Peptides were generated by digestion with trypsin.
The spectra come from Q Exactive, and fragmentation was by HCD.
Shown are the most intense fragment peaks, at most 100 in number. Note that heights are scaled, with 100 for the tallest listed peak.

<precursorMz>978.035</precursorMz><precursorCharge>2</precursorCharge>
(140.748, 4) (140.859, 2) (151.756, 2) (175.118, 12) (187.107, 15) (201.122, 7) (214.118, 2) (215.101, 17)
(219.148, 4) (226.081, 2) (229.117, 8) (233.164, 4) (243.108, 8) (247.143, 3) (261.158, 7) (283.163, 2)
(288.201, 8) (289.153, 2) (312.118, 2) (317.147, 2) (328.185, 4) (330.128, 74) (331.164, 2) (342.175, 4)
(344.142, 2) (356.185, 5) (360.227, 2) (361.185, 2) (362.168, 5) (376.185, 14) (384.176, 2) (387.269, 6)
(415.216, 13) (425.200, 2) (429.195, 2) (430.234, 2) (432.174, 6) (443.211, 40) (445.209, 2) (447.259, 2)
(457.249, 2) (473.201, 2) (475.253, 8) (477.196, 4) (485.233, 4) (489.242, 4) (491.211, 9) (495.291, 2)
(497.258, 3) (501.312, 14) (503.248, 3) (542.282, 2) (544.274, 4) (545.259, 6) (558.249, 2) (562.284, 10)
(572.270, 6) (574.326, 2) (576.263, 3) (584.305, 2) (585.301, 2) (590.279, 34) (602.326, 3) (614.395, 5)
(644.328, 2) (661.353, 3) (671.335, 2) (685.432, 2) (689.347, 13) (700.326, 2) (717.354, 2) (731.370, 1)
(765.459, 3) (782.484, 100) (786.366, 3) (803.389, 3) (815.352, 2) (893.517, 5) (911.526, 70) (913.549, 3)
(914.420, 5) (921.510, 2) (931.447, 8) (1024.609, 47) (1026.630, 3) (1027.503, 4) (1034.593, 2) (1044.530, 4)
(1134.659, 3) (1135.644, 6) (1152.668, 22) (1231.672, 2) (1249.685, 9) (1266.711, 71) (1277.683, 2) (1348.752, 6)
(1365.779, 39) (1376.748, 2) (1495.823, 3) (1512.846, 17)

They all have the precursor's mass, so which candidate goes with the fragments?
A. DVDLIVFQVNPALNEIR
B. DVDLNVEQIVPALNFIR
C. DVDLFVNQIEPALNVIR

(C)
b and y ions matched to peaks: 6 for A, 6 for B and 21 for C.

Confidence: 99%
Assignments: y1 at 175.118 | a2 at 187.107 | int. DL-28 at 201.122 | int. VN at 214.118 | b2 at 215.101 | int. FV-28 at 219.148 | int. DL at 229.117 | int. LF-28 at 233.164 | int. NQ at 243.108 | int. FV at 247.143 | int. LF at 261.158 | y2 at 288.201 | b3-18 at 312.118 | int. VDL at 328.185 | b3 at 330.128 | int. VNQ at 342.175 | int. LFV at 360.227 | int. FVN at 361.185 | int. DLF at 376.185 | y3 at 387.269 | a4 at 415.216 | b4-18 at 425.200 | b4 at 443.211 | y8-18(2+) at 447.259 | int. VDLF at 475.253 | int. NQIE at 485.233 | int. FVNQ at 489.242 | int. PALNV at 495.291 | y4 at 501.312 | a5 at 562.284 | b5-18 at 572.270 | b5 at 590.279 | y5 at 614.395 | a6 at 661.353 | b6-18 at 671.335 | y6 at 685.432 | b6 at 689.347 | y7-17 at 765.459 | y7 at 782.484 | b7-17 at 786.366 | b7 at 803.389 | y8-18 at 893.517 | y8 at 911.526 | b8-17 at 914.420 | b8 at 931.447 | y9 at 1024.609 | b9-17 at 1027.503 | b9 at 1044.530 | y10-18 at 1134.659 | y10-17 at 1135.644 | y10 at 1152.668 | y11-17 at 1249.685 | y11 at 1266.711 | y12-17 at 1348.752 | y12 at 1365.779 | y13-17 at 1495.823 | y13 at 1512.846